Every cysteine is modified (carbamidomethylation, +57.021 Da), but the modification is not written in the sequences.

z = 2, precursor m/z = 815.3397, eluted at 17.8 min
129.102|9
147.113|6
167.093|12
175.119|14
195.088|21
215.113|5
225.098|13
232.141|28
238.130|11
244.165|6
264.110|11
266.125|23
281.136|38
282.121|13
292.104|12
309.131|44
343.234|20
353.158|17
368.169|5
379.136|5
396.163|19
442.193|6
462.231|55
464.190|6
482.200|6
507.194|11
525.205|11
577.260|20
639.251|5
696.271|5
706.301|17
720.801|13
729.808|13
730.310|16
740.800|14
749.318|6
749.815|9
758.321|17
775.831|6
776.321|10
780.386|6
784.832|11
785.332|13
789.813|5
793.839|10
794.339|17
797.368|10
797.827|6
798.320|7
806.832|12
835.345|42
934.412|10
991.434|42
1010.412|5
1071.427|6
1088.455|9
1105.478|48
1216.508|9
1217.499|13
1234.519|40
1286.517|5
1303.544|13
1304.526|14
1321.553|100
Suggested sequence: [Carbamyl]-AGHSENGVEEDTEGR
Conf.: 0.99
Could also be: none found
Formula: C62H96N22O30
From protein: Opioid growth factor receptor (OGFR, Q9NZT2)
Protein's organism: Homo sapiens
Measured neutral mass: 1628.665 Da
Order not fixed by the main ion series: T12-E13
Interpreted peaks:
1321.553: y(12)
462.231: y(4)
1105.478: y(10)
309.131: b(3)
991.434: y(9)
835.345: y(7)
1234.519: y(11)
281.136: a(3)
232.141: y(2)
195.088: int GH
577.260: y(5)
396.163: b(4)
706.301: y(6)
758.321: y(14)++
730.310: y(13)++ iso1
175.119: y(1)
1304.526: y(12)-NH3
225.098: int HS
720.801: y(13)-H2O++
729.808: y(13)++
1217.499: y(11)-NH3
282.121: int GHS
1303.544: y(12)-H2O
167.093: int GH-CO
806.832: precursor-NH3++
507.194: b(5)-H2O
525.205: b(5)
264.110: int GHS-H2O
934.412: y(8)
1088.455: y(10)-NH3
749.815: y(14)-H2O++ iso1
1216.508: y(11)-H2O
749.318: y(14)-H2O++
368.169: a(4)
215.113: y(2)-NH3
639.251: b(6)
696.271: b(7)

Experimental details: Organism(s): Homo sapiens. Sample details: clinical group: histologically normal; time: adult; material: CD4+ T cells; extract: basic reversed-phase peptide fractionation; method: basic reversed-phase fractionation, LTQ Orbitrap Elite; fraction: 15. Cleaved with trypsin. Spectra were acquired by HCD fragmentation.